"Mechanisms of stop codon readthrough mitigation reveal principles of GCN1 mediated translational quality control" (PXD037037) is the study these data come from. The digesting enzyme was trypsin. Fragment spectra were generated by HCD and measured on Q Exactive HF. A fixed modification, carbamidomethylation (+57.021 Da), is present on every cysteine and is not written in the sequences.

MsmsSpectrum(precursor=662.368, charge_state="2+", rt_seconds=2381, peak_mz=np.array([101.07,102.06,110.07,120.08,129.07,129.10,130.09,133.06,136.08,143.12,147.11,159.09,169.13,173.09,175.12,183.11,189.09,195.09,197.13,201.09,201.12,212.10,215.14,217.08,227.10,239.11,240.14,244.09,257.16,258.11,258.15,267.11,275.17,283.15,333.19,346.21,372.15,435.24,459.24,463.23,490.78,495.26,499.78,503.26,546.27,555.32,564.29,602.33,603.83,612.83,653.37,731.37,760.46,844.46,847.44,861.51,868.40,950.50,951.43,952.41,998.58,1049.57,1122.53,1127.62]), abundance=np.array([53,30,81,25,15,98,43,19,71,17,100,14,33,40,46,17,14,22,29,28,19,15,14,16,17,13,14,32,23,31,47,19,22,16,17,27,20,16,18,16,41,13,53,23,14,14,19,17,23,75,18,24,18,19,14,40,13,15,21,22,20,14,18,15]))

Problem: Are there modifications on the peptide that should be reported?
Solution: No, nothing to report.

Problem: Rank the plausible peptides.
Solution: VPEHTVTTLAQK (confidence 0.99)

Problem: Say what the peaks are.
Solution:
- 101.07: imm. Q
- 102.06: imm. E
- 110.07: imm. H
- 129.10: y1-18
- 130.09: y1-17
- 147.11: y1
- 169.13: a2
- 183.11: int(TV-18)
- 197.13: b2
- 201.12: int(TV)
- 215.14: int(TL)
- 227.10: int(PE)
- 239.11: int(HT)
- 257.16: y2-18
- 258.15: y2-17
- 267.11: int(EH)
- 275.17: y2
- 346.21: y3
- 435.24: a4
- 463.23: b4
- 490.78: y9-18(2+)
- 499.78: y9(2+)
- 546.27: b5-18
- 603.83: y11-18(2+)
- 612.83: y11(2+)
- 653.37: prec-18(2+)
- 760.46: y7
- 844.46: y8-17
- 847.44: b8-18
- 861.51: y8
- 998.58: y9
- 1049.57: b10
- 1127.62: y10

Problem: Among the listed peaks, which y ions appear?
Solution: y1, y2, y3, y7, y8, y9, y10 and y11.

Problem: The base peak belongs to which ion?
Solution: m/z 147.11 is labelled y1, which refers to the last residue (K), charge 1+.